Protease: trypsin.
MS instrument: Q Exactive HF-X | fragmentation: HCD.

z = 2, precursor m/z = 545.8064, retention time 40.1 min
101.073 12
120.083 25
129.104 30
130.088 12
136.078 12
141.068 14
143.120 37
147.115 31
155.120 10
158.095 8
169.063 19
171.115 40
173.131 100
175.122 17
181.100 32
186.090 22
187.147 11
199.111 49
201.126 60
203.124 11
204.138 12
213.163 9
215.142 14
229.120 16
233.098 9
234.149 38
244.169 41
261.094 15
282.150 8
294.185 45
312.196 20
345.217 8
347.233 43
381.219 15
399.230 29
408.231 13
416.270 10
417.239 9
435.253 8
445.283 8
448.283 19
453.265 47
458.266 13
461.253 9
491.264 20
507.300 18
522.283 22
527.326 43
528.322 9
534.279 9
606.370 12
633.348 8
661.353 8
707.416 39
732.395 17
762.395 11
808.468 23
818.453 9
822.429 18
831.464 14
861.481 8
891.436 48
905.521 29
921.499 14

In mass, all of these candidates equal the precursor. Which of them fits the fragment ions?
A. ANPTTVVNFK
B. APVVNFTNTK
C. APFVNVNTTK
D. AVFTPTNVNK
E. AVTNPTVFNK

A: ANPTTVVNFK.

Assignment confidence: near certain, 99%
Fragment annotation:
  120.083 Imm-F
  129.104 y(1)-H2O
  130.088 y(1)-NH3
  147.115 y(1)
  158.095 a(2)
  169.063 b(2)-NH3
  186.090 b(2)
  294.185 y(2)
  399.230 int. PTTV
  408.231 y(3)
  453.265 y(8)++
  507.300 y(4)
  606.370 y(5)
  707.416 y(6)
  808.468 y(7)
  905.521 y(8)